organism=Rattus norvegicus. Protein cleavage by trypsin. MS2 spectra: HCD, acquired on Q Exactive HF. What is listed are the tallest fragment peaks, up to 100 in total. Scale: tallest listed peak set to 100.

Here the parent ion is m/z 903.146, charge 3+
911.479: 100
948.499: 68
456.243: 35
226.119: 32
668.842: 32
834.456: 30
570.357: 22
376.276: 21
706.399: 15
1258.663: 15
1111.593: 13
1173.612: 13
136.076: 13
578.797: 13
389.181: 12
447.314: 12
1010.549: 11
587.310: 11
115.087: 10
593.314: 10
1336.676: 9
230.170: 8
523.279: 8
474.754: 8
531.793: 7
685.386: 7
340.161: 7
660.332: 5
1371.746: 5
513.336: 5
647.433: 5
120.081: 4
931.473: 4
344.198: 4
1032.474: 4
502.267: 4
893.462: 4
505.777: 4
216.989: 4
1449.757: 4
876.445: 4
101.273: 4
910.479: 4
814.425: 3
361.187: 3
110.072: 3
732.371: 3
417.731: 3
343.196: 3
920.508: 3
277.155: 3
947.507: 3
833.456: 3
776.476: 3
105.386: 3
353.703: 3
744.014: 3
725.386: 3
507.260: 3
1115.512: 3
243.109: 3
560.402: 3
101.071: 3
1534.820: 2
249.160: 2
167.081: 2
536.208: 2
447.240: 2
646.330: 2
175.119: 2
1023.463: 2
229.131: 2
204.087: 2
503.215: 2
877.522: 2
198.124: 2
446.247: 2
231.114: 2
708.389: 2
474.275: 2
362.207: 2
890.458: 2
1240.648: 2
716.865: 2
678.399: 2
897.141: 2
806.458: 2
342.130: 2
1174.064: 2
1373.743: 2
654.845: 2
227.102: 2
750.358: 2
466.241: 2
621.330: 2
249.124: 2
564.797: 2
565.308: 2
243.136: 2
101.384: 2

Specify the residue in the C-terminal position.
Lysine, i.e. K.

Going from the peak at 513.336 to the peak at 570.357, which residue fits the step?
Gap: 57.021 | Match: glycine (G) | Residue mass: 57.021

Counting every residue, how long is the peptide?
The peptide is 19 residues long.

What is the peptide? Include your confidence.
  (tmt)-DTFLQNPQYIFTVPEDGHK(tmt) - firm, 99%

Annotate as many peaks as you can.
101.071,imm. Q
110.072,imm. H
120.081,imm. F
136.076,imm. Y
198.124,internal PQ-28
226.119,internal PQ
227.102,internal PE
230.170,intact tag
231.114,internal TF-18
243.109,internal QN
249.124,internal TF
249.160,internal YI-28
277.155,internal YI
340.161,internal QNP
342.130,internal PED
343.196,y4^2
344.198,internal TFL-18
362.207,internal TFL
376.276,y1
389.181,internal PQY
446.247,b2
447.240,y6-18^2
456.243,y6^2
502.267,internal PQYI
505.777,y7^2
513.336,y2
536.208,internal PEDGH
570.357,y3
593.314,b3
678.399,a4
685.386,y4
706.399,b4
806.458,a5
814.425,y5
834.456,b5
893.462,y6-18
897.141,prec-18^3
911.479,y6
920.508,a6
931.473,b6-17
948.499,b6
1010.549,y7
1111.593,y8
1173.612,b8
1240.648,y9-18
1258.663,y9
1336.676,b9
1371.746,y10
1449.757,b10
1534.820,y11